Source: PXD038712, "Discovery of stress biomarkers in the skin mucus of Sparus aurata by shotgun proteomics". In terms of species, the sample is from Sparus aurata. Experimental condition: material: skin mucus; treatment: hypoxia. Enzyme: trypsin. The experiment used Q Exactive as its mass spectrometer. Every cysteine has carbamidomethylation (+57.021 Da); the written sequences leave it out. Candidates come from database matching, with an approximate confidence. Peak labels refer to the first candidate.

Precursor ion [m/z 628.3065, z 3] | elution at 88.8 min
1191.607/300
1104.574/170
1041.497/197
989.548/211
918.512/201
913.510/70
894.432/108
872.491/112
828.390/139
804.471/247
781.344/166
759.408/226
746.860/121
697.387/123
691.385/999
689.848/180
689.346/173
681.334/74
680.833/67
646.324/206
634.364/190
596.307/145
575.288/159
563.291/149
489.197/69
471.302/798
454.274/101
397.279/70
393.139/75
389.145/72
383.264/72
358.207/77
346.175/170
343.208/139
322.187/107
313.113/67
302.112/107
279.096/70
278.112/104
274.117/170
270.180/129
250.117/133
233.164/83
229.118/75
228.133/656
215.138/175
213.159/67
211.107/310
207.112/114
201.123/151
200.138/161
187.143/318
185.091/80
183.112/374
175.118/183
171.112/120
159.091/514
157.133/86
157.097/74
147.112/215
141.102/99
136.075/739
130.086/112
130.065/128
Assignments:
* 130.086 = y_1-NH3
* 136.075 = imm(Y)
* 147.112 = y_1
* 159.091 = imm(W)
* 171.112 = int(LG)
* 200.138 = a_2
* 211.107 = b_2-NH3
* 228.133 = b_2
* 250.117 = int(NY-CO)
* 274.117 = int(WS)
* 278.112 = int(NY)
* 279.096 = int(YD)
* 302.112 = int(DW)
* 389.145 = int(DWS)
* 393.139 = int(NYD)
* 454.274 = y_4-NH3
* 471.302 = y_4
* 489.197 = b_4-NH3
* 596.307 = y_11++
* 634.364 = y_5
* 680.833 = y_12-NH3++
* 681.334 = y_12-NH3++ iso1
* 689.346 = y_12++
* 689.848 = y_12++ iso1
* 691.385 = y_6
* 746.860 = y_13++
* 804.471 = y_7
* 828.390 = y_14++
* 918.512 = y_8
* 989.548 = y_9
* 1104.574 = y_10
* 1191.607 = y_11
Putative IDs:
#1 LNYDWSDANLGYPARK (0.99)
PTMs: none
Theoretical neutral mass: 1881.9010 Da
Mass error: -1.7 ppm
Intensity explained: 64%
Measured neutral mass: 1881.898 Da
Residues the ladder does not order: L1-N2, P13-R15